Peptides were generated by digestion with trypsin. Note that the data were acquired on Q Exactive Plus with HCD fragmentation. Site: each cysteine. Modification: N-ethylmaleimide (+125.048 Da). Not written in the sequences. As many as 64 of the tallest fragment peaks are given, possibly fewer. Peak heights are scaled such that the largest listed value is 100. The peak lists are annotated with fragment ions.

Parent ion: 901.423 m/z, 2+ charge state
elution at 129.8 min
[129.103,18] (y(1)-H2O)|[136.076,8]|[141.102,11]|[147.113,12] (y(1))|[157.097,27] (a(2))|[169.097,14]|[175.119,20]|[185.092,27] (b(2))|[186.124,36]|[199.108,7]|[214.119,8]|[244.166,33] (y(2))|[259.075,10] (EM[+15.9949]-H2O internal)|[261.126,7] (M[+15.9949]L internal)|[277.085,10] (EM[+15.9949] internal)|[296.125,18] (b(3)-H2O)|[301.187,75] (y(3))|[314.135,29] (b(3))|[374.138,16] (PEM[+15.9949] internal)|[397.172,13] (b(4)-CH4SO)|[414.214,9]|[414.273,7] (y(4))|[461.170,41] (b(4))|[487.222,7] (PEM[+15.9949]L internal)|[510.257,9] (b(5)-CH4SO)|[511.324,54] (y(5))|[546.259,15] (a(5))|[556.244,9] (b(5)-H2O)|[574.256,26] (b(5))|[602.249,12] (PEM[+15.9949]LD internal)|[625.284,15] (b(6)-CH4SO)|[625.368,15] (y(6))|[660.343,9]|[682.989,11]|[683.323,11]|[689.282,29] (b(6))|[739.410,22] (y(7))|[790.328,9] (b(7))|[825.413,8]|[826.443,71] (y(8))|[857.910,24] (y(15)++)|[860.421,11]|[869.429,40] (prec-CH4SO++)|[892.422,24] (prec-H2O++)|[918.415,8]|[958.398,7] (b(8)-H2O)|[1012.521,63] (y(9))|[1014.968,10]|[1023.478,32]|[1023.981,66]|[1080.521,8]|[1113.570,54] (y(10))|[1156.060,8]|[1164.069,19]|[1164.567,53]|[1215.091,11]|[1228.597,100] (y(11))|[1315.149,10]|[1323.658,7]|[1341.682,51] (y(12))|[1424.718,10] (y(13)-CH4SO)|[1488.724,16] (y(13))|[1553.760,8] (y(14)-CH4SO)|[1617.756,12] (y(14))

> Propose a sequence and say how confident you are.
- SPEM[+15.9949]LDTWSNNPIGPK 0.99

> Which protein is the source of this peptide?
Cyclin-G-associated kinase (aux, Q9VMY8), residues 235 to 250.

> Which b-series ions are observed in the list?
b2, b3, b4, b5, b6 and b7.